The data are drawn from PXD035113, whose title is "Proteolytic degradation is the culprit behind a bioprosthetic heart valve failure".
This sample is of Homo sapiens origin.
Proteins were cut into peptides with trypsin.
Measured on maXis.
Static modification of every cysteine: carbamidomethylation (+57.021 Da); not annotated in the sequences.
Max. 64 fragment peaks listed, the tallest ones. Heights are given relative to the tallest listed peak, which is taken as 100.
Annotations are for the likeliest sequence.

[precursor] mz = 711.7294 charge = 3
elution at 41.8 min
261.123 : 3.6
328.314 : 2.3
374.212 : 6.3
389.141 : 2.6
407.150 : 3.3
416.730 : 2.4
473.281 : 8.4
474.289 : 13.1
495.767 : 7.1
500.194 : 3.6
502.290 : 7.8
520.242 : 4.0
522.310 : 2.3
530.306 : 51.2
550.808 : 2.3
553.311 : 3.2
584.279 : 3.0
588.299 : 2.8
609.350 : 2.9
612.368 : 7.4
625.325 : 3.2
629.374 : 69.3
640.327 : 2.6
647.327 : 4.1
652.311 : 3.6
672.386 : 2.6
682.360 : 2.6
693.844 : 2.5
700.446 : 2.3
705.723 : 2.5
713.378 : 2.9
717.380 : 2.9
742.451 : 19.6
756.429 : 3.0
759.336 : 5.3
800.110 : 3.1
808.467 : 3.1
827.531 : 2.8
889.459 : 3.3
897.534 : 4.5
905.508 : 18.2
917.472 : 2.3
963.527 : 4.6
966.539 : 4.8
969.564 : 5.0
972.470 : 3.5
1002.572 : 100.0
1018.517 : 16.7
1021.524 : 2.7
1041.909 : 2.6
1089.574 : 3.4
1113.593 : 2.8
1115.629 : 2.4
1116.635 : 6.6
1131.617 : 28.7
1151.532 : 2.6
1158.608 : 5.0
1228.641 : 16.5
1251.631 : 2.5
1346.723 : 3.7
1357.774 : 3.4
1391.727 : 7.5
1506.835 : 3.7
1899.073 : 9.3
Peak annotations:
374.212: y3+ +AQR
473.281: y4+ +V
530.306: y5+ +G
629.374: y6+ +V
742.451: y7+ +I
905.508: y8+ +Y
1002.572: y9+ +P
1899.073: y17+
407.150: b4+
520.242: b5+ +L
1018.517: b9+
1131.617: b10+ +L
1228.641: b11+ +P
1391.727: b12+ +Y
389.141: b4-H2O+
759.336: b7-H2O+
1113.593: b10-H2O+
705.723: parent-H2O+++
261.123: int PY
Proposed peptide: SFGDLQEKLLPYIVGVAQR
Certainty: 99%
Also possible: none in contention
Modified residues: none | Molecular formula: C98H157N25O28 | Error: +1.6 ppm | Explained intensity: 69% | Bond coverage: 11 of 18 | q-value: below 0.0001 | Source protein: Collagen alpha-3(VI) chain (COL6A3, P12111) | Protein's organism: Homo sapiens | Neutral mass: 2132.166 Da